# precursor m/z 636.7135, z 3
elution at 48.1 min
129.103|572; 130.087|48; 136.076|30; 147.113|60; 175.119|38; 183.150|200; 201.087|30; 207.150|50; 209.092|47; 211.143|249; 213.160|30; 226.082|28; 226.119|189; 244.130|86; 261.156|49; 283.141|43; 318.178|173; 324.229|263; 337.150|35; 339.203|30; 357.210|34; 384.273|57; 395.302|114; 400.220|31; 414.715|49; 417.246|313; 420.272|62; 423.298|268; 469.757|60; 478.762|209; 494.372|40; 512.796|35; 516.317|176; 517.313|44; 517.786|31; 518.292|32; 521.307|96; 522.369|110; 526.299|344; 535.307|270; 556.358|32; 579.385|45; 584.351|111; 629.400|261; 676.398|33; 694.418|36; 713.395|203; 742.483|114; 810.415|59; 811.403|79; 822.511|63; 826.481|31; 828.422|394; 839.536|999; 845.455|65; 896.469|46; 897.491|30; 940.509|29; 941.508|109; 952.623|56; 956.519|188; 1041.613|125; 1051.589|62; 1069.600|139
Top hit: RVKAEEDKIPLLVVGNK [99%]
Calculated mass: 1907.1204 Da; Explained intensity: 84%; Protein: Ras-related protein Ral-B (RALB, P11234); Protein positions: 113-129; Neutral mass: 1907.119 Da
Annotation:
129.103|572 (y_1-18); 130.087|48 (y_1-17); 136.076|30 (n/a); 147.113|60 (y_1); 175.119|38 (n/a); 183.150|200 (internal IP-28); 201.087|30 (internal AE); 207.150|50 (n/a); 209.092|47 (n/a); 211.143|249 (internal IP); 213.160|30 (internal LV); 226.082|28 (n/a); 226.119|189 (n/a); 244.130|86 (y_2-17); 261.156|49 (y_2); 283.141|43 (n/a); 318.178|173 (y_3); 324.229|263 (internal IPL); 337.150|35 (n/a); 339.203|30 (n/a); 357.210|34 (n/a); 384.273|57 (b_3); 395.302|114 (n/a); 400.220|31 (y_4-17); 414.715|49 (b_7^2); 417.246|313 (y_4); 420.272|62 (y_8^2); 423.298|268 (internal PLLV); 469.757|60 (b_8-18^2); 478.762|209 (b_8^2); 494.372|40 (n/a); 512.796|35 (n/a); 516.317|176 (y_5); 517.313|44 (n/a); 517.786|31 (n/a); 518.292|32 (n/a); 521.307|96 (n/a); 522.369|110 (internal PLLVV); 526.299|344 (b_9-18^2); 535.307|270 (b_9^2); 556.358|32 (a_5); 579.385|45 (internal PLLVVG); 584.351|111 (b_5); 629.400|261 (y_6); 676.398|33 (n/a); 694.418|36 (n/a); 713.395|203 (b_6); 742.483|114 (y_7); 810.415|59 (b_7-18); 811.403|79 (b_7-17); 822.511|63 (y_8-17); 826.481|31 (n/a); 828.422|394 (b_7); 839.536|999 (y_8); 845.455|65 (n/a); 896.469|46 (n/a); 897.491|30 (n/a); 940.509|29 (n/a); 941.508|109 (n/a); 952.623|56 (y_9); 956.519|188 (b_8); 1041.613|125 (a_9); 1051.589|62 (b_9-18); 1069.600|139 (b_9)

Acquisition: Organism: Homo sapiens. Precursors were fragmented using HCD.